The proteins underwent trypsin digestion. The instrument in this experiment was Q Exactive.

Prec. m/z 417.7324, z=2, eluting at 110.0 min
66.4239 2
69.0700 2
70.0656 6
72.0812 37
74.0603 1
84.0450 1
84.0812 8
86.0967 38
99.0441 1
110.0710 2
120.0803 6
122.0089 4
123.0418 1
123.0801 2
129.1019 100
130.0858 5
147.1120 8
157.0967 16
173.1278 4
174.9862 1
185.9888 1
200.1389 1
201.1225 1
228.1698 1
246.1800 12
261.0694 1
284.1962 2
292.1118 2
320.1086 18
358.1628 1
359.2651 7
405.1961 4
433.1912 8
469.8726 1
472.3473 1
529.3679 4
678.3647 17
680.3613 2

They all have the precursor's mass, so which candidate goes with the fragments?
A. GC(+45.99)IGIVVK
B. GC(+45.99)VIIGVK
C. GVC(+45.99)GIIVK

GVC(+45.99)GIIVK, choice C. b and y ions that find a matching peak: 3 for A, 3 for B and 7 for C.

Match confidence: 99%
Labelled peaks: 72.0812 -> imm. V, 84.0812 -> imm. K-NH3, 86.0967 -> imm. L/I, 129.1019 -> a2, 130.0858 -> y1-NH3, 147.1120 -> y1, 157.0967 -> b2, 228.1698 -> y2-H2O, 246.1800 -> y2, 284.1962 -> GII internal, 320.1086 -> C(+45.99)GI internal, 359.2651 -> y3, 433.1912 -> C(+45.99)GII internal, 472.3473 -> y4, 529.3679 -> y5, 678.3647 -> y6